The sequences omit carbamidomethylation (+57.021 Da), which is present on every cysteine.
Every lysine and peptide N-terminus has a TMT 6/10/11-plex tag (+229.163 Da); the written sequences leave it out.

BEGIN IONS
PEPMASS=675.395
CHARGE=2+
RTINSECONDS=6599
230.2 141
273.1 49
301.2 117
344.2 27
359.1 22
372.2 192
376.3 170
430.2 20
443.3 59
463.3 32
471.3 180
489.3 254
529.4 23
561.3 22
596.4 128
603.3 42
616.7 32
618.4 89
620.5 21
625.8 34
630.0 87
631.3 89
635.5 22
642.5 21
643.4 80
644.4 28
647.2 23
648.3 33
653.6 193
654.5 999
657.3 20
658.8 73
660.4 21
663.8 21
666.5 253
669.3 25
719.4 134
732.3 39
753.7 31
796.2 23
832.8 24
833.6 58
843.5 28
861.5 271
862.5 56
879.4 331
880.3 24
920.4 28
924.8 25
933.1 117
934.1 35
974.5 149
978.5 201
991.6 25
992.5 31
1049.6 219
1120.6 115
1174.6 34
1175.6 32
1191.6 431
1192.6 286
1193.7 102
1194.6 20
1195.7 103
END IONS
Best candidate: AAVCTELK 99%
Theoretical neutral mass: 1348.7790 Da
Observed mass: 1348.775 Da
Order not fixed by the main ion series: none
Ion assignments: b(1) (301.2), a(2) (344.2), y(1)-NH3 (359.1), b(2) (372.2), y(1) (376.3), a(3) (443.3), b(3) (471.3), y(2) (489.3), a(4) (603.3), y(3) (618.4), b(4) (631.3), parent-H2O++ (666.5), y(4) (719.4), b(5) (732.3), b(6)-H2O (843.5), b(6) or y(5)-H2O (861.5), y(5) (879.4), y(5) iso1 (880.3), b(7) (974.5), y(6) (978.5), y(7) (1049.6)

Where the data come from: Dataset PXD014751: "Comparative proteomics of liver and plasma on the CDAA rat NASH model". This one is from Rattus norvegicus. Sample conditions: strain: Han Wistar (RjHan:WI); time: 12 weeks on diet; diet: CDAA and CSAA animals mixed in one TMT plex. The proteins had been digested by trypsin. Fragmentation was carried out by CID, with Orbitrap Fusion Lumos as the instrument. Fragment masses are of low resolution, good to about 0.5 m/z.